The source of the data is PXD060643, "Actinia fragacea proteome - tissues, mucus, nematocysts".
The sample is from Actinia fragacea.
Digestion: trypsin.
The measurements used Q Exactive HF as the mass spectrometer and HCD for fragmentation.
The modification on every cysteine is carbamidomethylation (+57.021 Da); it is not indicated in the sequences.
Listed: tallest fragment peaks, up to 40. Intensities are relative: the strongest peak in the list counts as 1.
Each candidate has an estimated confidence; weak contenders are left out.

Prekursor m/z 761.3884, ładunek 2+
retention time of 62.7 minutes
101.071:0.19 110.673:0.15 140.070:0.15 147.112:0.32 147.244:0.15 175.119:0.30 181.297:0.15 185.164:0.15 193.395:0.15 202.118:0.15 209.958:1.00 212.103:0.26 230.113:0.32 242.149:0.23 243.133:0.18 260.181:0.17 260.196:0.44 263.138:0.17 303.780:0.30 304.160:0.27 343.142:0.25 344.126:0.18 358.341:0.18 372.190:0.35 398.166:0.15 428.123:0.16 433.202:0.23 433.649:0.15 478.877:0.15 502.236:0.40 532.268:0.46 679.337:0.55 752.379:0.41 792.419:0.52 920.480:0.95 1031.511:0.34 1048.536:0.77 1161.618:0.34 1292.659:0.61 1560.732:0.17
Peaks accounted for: y1 +R at 175.12 | y2 +E at 304.16 | y3 +E at 433.20 | y4 +V at 532.27 | y5 +F at 679.34 | y6 +L at 792.42 | y7 +Q at 920.48 | y8 +Q at 1048.54 | y9 +L at 1161.62 | y10 +M at 1292.66 | b2 +QT at 230.11 | y8-NH3 at 1031.51 | b2-H2O at 212.10 | b3-H2O at 343.14 | b3-NH3 at 344.13 | a1 at 101.07 | a2 at 202.12 | p-H2O++ at 752.38 | int. LQ at 242.15
Suggested sequence: QTMLQQLFVEER (firm, 99%)
Modifications: none | Monoisotopic mass: 1520.7657 Da | Precursor mass error: -2.3 ppm | Share of listed intensity explained: 59% | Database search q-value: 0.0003 | Residues whose order the peaks leave open: Q1-T2